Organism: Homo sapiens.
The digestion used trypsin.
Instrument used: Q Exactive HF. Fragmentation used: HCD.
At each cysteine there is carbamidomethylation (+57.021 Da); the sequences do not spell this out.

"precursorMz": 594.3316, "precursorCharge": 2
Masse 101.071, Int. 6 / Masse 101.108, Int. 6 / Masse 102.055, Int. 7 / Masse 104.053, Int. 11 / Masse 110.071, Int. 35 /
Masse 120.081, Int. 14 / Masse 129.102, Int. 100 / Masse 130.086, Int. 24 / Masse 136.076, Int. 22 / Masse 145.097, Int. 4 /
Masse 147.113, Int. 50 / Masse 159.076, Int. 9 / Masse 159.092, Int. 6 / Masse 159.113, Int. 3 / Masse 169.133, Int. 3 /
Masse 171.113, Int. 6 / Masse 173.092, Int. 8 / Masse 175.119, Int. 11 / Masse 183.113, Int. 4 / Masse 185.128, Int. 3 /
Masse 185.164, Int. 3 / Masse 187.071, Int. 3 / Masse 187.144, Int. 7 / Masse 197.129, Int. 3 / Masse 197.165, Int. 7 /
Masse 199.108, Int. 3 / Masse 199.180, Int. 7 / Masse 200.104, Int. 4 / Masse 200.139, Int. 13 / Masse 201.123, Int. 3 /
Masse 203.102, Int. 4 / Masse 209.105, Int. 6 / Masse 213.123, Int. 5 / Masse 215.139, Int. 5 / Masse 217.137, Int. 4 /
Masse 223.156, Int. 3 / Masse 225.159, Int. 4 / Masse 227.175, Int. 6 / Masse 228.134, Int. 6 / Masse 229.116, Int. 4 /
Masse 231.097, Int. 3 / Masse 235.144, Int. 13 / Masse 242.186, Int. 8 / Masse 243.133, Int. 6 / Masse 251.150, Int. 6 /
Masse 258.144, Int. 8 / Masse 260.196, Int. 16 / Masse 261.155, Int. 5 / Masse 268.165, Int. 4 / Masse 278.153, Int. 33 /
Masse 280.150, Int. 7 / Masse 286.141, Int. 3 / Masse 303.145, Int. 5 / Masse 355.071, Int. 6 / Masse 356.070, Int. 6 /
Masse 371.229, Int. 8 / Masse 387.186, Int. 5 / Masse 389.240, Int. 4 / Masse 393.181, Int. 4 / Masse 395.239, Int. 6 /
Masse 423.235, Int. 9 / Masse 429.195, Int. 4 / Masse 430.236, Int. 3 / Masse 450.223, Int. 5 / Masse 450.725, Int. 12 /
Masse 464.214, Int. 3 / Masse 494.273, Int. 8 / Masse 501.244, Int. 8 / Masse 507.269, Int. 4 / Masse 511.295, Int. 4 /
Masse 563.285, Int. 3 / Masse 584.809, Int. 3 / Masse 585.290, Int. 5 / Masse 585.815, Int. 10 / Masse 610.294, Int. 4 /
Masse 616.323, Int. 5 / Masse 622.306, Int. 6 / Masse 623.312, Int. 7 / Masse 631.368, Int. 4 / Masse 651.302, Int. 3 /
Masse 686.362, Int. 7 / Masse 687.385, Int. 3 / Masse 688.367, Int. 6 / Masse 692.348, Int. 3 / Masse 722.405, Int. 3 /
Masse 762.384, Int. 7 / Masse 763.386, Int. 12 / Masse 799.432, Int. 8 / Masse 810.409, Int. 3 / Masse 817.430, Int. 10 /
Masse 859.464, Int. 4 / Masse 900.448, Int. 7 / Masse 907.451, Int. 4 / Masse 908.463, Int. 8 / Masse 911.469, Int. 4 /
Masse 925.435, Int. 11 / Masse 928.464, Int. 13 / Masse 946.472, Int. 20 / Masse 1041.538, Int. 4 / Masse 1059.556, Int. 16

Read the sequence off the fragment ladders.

For precursor m/z 594.3316 and charge 2+: neutral mass 1186.649 Da.

The y series is read from the C-terminus and starts from water plus a proton (19.018):
y1 147.113: +128.095 = K
y2 260.196: +113.083 = L/I
y3 389.240: +129.044 = E
y5 631.368: +242.128 = a mass that would fit E + L/I, or K + N
y(n) 817.430: +186.062 = a mass that would fit W, or A + D, or E + G
y(n) 946.472: +129.042 = E
y(n) 1059.556: +113.084 = L/I
Going from the last y ion to the whole peptide (MH+): 128.10 = K

Stepping through the b ions from the N-terminus, beginning from a proton (1.007):
b2 242.186: +241.179 = a mass that would fit K + L/I
b3 371.229: +129.043 = E
b(n) 928.464: +557.235 = a gap, left open
b(n) 1041.538: +113.074 = L/I
The last b ion falls 128.11 short of MH+ minus water, which corresponds to K

Result: KLE[gap 186.062][gap 242.128]ELK, incomplete where a mass is shown. L = Leu or Ile.

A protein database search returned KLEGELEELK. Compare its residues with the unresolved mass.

- GE: calculated 186.064, observed 186.062
- LE: calculated 242.127, observed 242.128
Peptide mass: 1186.645 Da (calculated).

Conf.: 99%
Interpreted peaks: 147.113 -> y1 | 260.196 -> y2 | 389.240 -> y3 | 631.368 -> y5 | 817.430 -> y7 | 946.472 -> y8 | 1059.556 -> y9 | 242.186 -> b2 | 371.229 -> b3 | 928.464 -> b8 | 1041.538 -> b9 | 129.102 -> y1-H2O | 130.086 -> y1-NH3 | 225.159 -> b2-NH3 | 101.108 -> a1 | 585.815 -> p-NH3^2 | 429.195 -> internal LEGE | 102.055 -> imm E